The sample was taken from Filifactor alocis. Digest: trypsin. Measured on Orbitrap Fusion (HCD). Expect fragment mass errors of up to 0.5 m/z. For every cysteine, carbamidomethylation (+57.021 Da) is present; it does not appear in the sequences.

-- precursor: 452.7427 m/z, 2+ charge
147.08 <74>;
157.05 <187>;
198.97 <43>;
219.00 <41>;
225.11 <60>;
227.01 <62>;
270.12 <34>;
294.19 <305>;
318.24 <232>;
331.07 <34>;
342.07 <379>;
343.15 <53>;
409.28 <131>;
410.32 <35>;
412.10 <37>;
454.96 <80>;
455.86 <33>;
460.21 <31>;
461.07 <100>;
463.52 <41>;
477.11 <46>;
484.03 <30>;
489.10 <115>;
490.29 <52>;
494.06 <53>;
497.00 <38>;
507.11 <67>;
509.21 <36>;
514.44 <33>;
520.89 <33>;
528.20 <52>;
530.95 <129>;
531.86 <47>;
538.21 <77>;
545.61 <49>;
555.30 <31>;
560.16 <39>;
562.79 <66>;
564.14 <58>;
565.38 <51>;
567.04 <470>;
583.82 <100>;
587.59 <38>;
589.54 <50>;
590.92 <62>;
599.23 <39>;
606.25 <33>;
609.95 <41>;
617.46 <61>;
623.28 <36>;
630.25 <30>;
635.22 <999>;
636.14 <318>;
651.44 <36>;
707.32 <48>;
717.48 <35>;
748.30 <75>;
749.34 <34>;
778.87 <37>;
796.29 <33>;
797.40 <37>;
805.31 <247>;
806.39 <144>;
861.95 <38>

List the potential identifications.
VGLPEDFK - 99%

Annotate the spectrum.
147.08 [y1] | 157.05 [b2] | 270.12 [b3] | 294.19 [y2] | 318.24 [y5++] | 409.28 [y3] | 410.32 [y3 iso1] | 538.21 [y4] | 635.22 [y5] | 636.14 [y5 iso1] | 748.30 [y6] | 749.34 [y6 iso1] | 805.31 [y7] | 806.39 [y7 iso1]